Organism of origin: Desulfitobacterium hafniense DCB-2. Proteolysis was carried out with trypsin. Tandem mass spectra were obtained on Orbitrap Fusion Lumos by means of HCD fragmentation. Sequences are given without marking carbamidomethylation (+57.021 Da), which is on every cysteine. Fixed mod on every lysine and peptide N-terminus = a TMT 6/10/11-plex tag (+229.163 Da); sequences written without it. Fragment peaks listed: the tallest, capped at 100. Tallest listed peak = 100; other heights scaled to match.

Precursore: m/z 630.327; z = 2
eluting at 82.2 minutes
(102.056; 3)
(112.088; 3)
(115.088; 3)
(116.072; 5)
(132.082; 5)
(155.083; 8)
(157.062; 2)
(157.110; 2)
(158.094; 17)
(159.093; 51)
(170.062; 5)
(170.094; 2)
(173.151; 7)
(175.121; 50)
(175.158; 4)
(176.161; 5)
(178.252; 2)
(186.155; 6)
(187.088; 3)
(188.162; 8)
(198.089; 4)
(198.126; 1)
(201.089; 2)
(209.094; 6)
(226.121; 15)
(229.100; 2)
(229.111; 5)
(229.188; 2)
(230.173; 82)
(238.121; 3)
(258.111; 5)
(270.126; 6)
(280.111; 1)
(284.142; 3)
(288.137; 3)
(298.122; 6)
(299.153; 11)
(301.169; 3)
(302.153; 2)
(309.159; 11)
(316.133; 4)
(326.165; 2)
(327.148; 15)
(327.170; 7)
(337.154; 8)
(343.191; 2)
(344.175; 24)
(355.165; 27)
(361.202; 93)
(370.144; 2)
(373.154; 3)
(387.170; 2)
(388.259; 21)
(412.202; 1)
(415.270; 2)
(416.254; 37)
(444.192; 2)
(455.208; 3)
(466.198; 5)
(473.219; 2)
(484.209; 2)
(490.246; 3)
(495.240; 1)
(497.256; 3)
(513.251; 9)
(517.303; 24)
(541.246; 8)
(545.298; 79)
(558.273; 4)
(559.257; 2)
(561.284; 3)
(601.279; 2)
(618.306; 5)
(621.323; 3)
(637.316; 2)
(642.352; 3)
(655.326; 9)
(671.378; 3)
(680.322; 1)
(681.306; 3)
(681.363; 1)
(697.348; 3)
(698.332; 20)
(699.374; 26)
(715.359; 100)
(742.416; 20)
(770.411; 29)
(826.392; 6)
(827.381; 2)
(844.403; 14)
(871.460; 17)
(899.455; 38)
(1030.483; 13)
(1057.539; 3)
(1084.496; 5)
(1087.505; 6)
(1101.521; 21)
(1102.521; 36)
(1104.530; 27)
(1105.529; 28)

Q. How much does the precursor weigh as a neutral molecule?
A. 1258.639 Da; that is (m/z − 1.00728) times 2.

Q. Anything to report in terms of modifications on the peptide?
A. No modification to report.

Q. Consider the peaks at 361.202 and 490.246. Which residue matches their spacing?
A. The match is glutamate (E): gap 129.044, residue mass 129.043.

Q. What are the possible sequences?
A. WEPGAEWR (99%)

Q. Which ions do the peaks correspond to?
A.
| m/z | ion |
|---|---|
| 102.056 | E immonium |
| 112.088 | R-NH3 immonium |
| 155.083 | internal-PG |
| 157.110 | y1-H2O |
| 158.094 | y1-NH3 |
| 159.093 | W immonium |
| 175.121 | y1 |
| 201.089 | internal-AE |
| 226.121 | internal-PGA |
| 230.173 | intact tag |
| 258.111 | internal-GAE |
| 288.137 | internal-EW-CO |
| 298.122 | internal-EW-H2O |
| 316.133 | internal-EW |
| 343.191 | y2-H2O |
| 344.175 | y2-NH3 |
| 355.165 | internal-EPGA |
| 361.202 | y2 |
| 387.170 | internal-AEW |
| 388.259 | a1 |
| 416.254 | b1 |
| 444.192 | internal-GAEW |
| 473.219 | y3-NH3 |
| 490.246 | y3 |
| 517.303 | a2 |
| 541.246 | internal-PGAEW |
| 545.298 | b2 |
| 561.284 | y4 |
| 601.279 | y5-NH3 |
| 618.306 | y5 |
| 621.323 | parent-H2O^2 |
| 642.352 | b3 |
| 671.378 | a4 |
| 681.363 | b4-H2O |
| 697.348 | y6-H2O |
| 698.332 | y6-NH3 |
| 699.374 | b4 |
| 715.359 | y6 |
| 742.416 | a5 |
| 770.411 | b5 |
| 826.392 | y7-H2O |
| 827.381 | y7-NH3 |
| 844.403 | y7 |
| 871.460 | a6 |
| 899.455 | b6 |

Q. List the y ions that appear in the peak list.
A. y1, y2, y3, y4, y5, y6 and y7.

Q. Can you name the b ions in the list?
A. b1, b2, b3, b4, b5 and b6.